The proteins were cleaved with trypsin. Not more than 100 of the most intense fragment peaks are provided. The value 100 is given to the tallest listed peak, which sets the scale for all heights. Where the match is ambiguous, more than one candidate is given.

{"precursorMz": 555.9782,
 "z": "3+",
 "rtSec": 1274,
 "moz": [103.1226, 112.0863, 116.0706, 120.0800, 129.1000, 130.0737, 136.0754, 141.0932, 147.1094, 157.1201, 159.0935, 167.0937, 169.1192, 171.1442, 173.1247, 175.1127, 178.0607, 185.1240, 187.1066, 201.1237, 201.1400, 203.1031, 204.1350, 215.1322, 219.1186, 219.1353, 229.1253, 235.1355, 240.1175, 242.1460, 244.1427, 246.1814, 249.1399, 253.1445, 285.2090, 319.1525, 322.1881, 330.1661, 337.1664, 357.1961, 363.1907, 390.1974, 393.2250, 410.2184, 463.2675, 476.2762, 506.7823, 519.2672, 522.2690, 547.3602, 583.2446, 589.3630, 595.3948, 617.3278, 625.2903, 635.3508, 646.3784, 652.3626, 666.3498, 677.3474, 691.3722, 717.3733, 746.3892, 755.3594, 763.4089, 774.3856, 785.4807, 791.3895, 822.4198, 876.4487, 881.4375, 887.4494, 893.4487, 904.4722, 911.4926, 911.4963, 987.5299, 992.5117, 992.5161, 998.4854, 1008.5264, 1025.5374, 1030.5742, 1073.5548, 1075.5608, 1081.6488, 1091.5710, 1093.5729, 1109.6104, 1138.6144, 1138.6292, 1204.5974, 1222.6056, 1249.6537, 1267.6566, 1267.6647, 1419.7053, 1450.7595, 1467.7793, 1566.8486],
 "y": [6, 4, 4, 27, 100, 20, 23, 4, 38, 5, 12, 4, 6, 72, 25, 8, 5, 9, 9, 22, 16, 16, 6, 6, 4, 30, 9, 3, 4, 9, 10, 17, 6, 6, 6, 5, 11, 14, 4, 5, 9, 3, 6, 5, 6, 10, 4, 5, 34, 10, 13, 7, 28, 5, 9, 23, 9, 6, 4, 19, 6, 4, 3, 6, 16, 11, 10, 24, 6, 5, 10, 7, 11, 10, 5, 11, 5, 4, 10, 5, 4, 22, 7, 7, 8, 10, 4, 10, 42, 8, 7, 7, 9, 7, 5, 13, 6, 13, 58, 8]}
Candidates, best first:
1. VVSLEINHQAVTEVK	high, 99%
PTMs: none | Monoisotopic mass: 1664.9097 Da | Mass error: +1.8 ppm | Matched intensity: 14% | Bond coverage: 9 of 14 | Measured neutral mass: 1664.913 Da
What each peak is: [(246.1814, "y2"), (476.2762, "y4"), (646.3784, "y6"), (911.4963, "y8"), (1025.5374, "y9"), (1138.6144, "y10"), (1249.6537, "y11-H2O"), (1267.6647, "y11"), (1450.7595, "y13-NH3"), (1467.7793, "y13"), (1566.8486, "y14")]